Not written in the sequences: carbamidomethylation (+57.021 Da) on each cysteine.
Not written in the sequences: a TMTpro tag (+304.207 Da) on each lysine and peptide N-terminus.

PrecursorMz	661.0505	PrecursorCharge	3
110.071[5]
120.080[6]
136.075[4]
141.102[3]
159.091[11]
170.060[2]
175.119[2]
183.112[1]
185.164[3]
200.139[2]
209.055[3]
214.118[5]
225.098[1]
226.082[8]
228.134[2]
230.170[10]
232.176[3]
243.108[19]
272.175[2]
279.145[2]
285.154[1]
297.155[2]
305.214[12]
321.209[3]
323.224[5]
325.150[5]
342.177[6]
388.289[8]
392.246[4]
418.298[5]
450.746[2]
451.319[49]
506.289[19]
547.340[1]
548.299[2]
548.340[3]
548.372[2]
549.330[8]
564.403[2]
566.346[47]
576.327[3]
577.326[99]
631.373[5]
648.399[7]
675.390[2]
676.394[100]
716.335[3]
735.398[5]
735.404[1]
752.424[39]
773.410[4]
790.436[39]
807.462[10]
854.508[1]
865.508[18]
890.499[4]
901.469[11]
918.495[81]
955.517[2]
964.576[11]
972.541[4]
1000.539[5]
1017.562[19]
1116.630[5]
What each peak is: 451.319 is y(1), 566.346 is y(2), 752.424 is y(3), 865.508 is y(4), 964.576 is y(5), 392.246 is b(1), 506.289 is b(2), 577.326 is b(3), 676.394 is b(4), 790.436 is b(5), 918.495 is b(6), 1017.562 is b(7), 1116.630 is b(8), 548.340 is y(2)-H2O, 735.398 is y(3)-NH3, 773.410 is b(5)-NH3, 901.469 is b(6)-NH3, 1000.539 is b(7)-NH3, 549.330 is a(3), 648.399 is a(4), 890.499 is a(6), 200.139 is int QV-CO, 214.118 is int VN, 228.134 is int QV, 243.108 is int NQ, 285.154 is int NAV, 342.177 is int VNQ, 159.091 is immonium W, 305.214 is cleaved tag
Best hit: SNAVNQVVLWDK (prob. 99%)
Modified residues: only the fixed ones
Theoretical neutral mass: 1980.1290 Da
Precursor mass error: +0.4 ppm
Bonds covered: 11 of 11
Observed mass: 1980.130 Da
Order not fixed by the main ion series: none

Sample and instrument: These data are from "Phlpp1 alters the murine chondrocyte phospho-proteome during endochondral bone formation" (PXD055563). The sample analysed here came from Mus musculus. Recorded for this sample: material: chondrocytes; extract: total protein (unenriched); fraction: 10. Enzymatic digestion was performed using trypsin. Instrument used: Orbitrap Fusion Lumos.